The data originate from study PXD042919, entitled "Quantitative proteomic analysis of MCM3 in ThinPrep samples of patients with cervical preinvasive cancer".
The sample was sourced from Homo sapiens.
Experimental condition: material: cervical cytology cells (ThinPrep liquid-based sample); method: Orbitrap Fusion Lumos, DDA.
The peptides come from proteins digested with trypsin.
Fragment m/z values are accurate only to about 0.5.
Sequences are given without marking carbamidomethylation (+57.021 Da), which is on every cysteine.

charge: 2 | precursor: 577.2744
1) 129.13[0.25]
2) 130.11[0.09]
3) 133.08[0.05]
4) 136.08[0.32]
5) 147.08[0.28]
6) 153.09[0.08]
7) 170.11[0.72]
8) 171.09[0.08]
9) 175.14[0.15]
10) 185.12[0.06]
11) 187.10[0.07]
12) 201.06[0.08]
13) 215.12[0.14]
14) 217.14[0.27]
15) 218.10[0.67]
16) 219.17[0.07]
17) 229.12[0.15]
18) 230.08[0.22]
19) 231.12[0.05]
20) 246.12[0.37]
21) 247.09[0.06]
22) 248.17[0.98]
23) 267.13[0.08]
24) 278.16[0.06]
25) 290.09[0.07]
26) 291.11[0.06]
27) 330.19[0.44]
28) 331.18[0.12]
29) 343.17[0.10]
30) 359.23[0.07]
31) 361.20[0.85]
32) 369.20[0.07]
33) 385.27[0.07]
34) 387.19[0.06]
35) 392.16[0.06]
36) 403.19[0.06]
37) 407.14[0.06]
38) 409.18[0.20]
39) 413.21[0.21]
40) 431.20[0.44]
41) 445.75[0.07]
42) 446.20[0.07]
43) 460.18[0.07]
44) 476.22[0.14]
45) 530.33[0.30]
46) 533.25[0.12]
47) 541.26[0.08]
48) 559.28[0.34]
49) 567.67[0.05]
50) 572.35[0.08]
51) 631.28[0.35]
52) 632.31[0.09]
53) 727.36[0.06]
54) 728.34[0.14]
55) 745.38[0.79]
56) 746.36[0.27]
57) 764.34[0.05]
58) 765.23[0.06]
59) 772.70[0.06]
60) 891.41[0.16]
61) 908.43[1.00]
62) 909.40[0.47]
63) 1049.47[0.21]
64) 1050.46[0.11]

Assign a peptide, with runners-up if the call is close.
NMYNTGNIAR - high, 99%

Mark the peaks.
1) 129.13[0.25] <?>
2) 130.11[0.09] <?>
3) 133.08[0.05] <?>
4) 136.08[0.32] <immonium Y>
5) 147.08[0.28] <?>
6) 153.09[0.08] <?>
7) 170.11[0.72] <?>
8) 171.09[0.08] <?>
9) 175.14[0.15] <y(1)>
10) 185.12[0.06] <?>
11) 187.10[0.07] <?>
12) 201.06[0.08] <?>
13) 215.12[0.14] <?>
14) 217.14[0.27] <?>
15) 218.10[0.67] <a(2)>
16) 219.17[0.07] <?>
17) 229.12[0.15] <b(2)-NH3 or y(2)-NH3>
18) 230.08[0.22] <?>
19) 231.12[0.05] <?>
20) 246.12[0.37] <b(2) or y(2)>
21) 247.09[0.06] <?>
22) 248.17[0.98] <?>
23) 267.13[0.08] <?>
24) 278.16[0.06] <?>
25) 290.09[0.07] <?>
26) 291.11[0.06] <?>
27) 330.19[0.44] <?>
28) 331.18[0.12] <?>
29) 343.17[0.10] <?>
30) 359.23[0.07] <y(3)>
31) 361.20[0.85] <?>
32) 369.20[0.07] <?>
33) 385.27[0.07] <?>
34) 387.19[0.06] <?>
35) 392.16[0.06] <b(3)-NH3>
36) 403.19[0.06] <?>
37) 407.14[0.06] <?>
38) 409.18[0.20] <b(3)>
39) 413.21[0.21] <?>
40) 431.20[0.44] <?>
41) 445.75[0.07] <?>
42) 446.20[0.07] <?>
43) 460.18[0.07] <?>
44) 476.22[0.14] <?>
45) 530.33[0.30] <y(5)>
46) 533.25[0.12] <?>
47) 541.26[0.08] <?>
48) 559.28[0.34] <?>
49) 567.67[0.05] <?>
50) 572.35[0.08] <?>
51) 631.28[0.35] <y(6)>
52) 632.31[0.09] <y(6) isotope>
53) 727.36[0.06] <y(7)-H2O>
54) 728.34[0.14] <y(7)-NH3>
55) 745.38[0.79] <y(7)>
56) 746.36[0.27] <y(7) isotope>
57) 764.34[0.05] <?>
58) 765.23[0.06] <?>
59) 772.70[0.06] <?>
60) 891.41[0.16] <b(8)-NH3 or y(8)-NH3>
61) 908.43[1.00] <y(8)>
62) 909.40[0.47] <y(8) isotope>
63) 1049.47[0.21] <?>
64) 1050.46[0.11] <?>

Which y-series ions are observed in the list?
y1, y3, y5, y6, y7 and y8.

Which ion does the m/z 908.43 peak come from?
m/z 908.43 is identified as y(8), representing the last 8 residues (YNTGNIAR), charge 1+.

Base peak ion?
m/z 908.43 corresponds to y(8), i.e. the last 8 residues (YNTGNIAR), charge 1+.